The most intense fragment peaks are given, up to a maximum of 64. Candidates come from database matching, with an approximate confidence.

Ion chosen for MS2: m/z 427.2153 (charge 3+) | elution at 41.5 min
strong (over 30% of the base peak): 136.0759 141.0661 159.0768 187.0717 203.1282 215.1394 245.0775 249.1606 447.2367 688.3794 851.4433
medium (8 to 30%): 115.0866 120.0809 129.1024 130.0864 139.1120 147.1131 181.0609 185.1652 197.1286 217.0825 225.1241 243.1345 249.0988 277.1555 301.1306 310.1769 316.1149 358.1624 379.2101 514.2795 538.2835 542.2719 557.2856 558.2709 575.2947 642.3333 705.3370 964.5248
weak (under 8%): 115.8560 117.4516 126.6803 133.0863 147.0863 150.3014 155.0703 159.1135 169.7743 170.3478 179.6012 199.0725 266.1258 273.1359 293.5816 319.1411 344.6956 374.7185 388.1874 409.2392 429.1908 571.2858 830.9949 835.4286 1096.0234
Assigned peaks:
147.1131,y(1)
310.1769,y(2)
447.2367,y(3)
575.2947,y(4)
688.3794,y(5)
344.6956,y(5)²⁺
851.4433,y(6)
964.5248,y(7)
187.0717,b(2)
316.1149,b(3)
129.1024,y(1)-H2O
130.0864,y(1)-NH3
557.2856,y(4)-H2O
558.2709,y(4)-NH3
538.2835,y(8)-H2O²⁺
159.0768,a(2)
215.1394,internal EL-CO
217.0825,internal DE-CO
225.1241,internal EL-H2O
243.1345,internal EL
245.0775,internal DE
249.1606,internal LY-CO
266.1258,internal QH
273.1359,internal HY-CO
277.1555,internal LY
301.1306,internal HY
358.1624,internal DEL
379.2101,internal LQH
429.1908,internal QHY
542.2719,internal YLQH
136.0759,Y immonium
Interpretation: ADELYLQHYK
Posterior probability: 0.99
Molecular formula: C59H86N14O18
Explained intensity: 72%
Cleavages seen: 8 of 9
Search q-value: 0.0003
Taxon: Plasmodium berghei
Measured neutral mass: 1278.624 Da

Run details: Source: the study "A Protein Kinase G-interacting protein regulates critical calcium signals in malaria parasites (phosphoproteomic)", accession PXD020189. The biological material was derived from Plasmodium berghei ANKA. Sample conditions: strain: ANKA. The protease used was trypsin. The measurements were made on Orbitrap Fusion Lumos.